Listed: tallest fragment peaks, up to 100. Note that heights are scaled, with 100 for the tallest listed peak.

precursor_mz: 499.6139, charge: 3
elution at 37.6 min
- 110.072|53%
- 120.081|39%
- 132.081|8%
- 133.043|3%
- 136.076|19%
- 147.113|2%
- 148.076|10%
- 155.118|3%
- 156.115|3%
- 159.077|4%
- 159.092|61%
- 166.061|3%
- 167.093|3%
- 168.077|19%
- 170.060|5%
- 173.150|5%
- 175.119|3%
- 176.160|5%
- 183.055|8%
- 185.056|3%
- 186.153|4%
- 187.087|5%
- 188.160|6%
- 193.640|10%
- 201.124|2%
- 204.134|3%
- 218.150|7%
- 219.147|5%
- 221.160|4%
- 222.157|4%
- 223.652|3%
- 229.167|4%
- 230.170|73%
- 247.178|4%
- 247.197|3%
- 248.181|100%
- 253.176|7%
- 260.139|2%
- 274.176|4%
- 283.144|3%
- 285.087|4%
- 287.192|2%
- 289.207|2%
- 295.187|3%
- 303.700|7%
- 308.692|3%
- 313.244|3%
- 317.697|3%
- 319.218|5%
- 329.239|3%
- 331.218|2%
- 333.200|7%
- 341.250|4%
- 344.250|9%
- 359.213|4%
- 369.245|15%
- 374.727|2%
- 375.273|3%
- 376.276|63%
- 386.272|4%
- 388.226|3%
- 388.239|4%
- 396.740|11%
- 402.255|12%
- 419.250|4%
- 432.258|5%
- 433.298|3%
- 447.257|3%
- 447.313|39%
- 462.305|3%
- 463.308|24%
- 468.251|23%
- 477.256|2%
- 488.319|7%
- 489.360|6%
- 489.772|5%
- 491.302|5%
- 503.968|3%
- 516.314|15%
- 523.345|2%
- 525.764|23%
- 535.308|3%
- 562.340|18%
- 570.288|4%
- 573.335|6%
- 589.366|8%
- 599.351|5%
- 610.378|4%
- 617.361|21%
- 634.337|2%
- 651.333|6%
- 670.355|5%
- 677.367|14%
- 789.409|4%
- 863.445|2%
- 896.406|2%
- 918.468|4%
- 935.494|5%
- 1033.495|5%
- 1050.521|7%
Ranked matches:
  [+229.1629]-RFTWDDAK[+229.1629] (99%)
Chemical formula: C63[13C]8H107N15[15N]2O18 | Mass error: +0.6 ppm | Explained intensity: 44% | Cleavages seen: 6 of 7 | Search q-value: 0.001 | Protein match: V-type proton ATPase subunit C (PF3D7_0106100, Q8I280) | Location: 108-115 | Taxon: Plasmodium falciparum
Ions assigned: 120.081 [immonium F], 159.092 [immonium W], 193.640 [b1^2+], 230.170 [cleaved tag], 308.692 [b3-H2O^2+], 317.697 [b3^2+], 376.276 [y1], 386.272 [b1], 447.313 [y2], 468.251 [b5^2+], 516.314 [b2-NH3], 525.764 [b6^2+], 562.340 [y3], 617.361 [b3-NH3], 677.367 [y4], 863.445 [y5], 918.468 [b5-NH3], 935.494 [b5], 1033.495 [b6-NH3], 1050.521 [b6]

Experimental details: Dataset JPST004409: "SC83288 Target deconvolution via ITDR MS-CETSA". The sample is from Plasmodium falciparum. Live parasite cells treated with SC83288 dose series or DMSO, heat challenged, soluble proteins digested, TMT labelled (DMSO TMT131, highest dose TMT126), pooled, high-pH reversed-phase fractionated into 20 fractions, analysed on Q Exactive. Experimental condition: run type: fraction series; material: live cells; treatment: SC83288 dose series and vehicle (DMSO); thermal challenge temperature: 37 °C; TMT channels: 10-point SC83288 concentration range and DMSO; fraction: 8. enzyme=trypsin. Data were collected with HCD fragmentation on Q Exactive.